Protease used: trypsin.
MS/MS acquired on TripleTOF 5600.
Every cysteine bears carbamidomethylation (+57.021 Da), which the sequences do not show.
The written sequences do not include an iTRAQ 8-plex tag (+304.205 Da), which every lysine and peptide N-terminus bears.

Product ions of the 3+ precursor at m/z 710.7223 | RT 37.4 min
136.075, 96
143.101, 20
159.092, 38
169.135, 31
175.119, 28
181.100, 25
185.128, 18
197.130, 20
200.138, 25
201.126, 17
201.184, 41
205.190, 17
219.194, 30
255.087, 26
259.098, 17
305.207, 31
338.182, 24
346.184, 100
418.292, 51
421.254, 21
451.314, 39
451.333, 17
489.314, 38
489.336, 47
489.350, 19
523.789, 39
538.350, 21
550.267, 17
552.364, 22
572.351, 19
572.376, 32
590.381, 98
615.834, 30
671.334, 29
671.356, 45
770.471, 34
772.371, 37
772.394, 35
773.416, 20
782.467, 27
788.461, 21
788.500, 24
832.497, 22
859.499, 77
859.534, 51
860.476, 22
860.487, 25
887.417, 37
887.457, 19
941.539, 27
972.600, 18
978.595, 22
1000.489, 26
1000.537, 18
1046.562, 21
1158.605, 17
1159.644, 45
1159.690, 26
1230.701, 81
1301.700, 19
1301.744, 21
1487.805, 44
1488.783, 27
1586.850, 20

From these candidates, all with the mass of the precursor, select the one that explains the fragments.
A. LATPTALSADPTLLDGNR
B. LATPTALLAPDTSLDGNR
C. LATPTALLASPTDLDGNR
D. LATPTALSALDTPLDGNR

D fits best. Matched b and y ions per candidate: 8 for A, 7 for B, 8 for C and 11 for D.

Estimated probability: 0.99
Marked peaks:
ion	m/z
y1	175.119
y3	346.184
b1	418.292
b2	489.336
b3-H2O	572.376
b3	590.381
y6	671.356
b5-H2O	770.471
y7	772.394
b6	859.534
y8	887.417
b7	972.600
y9	1000.489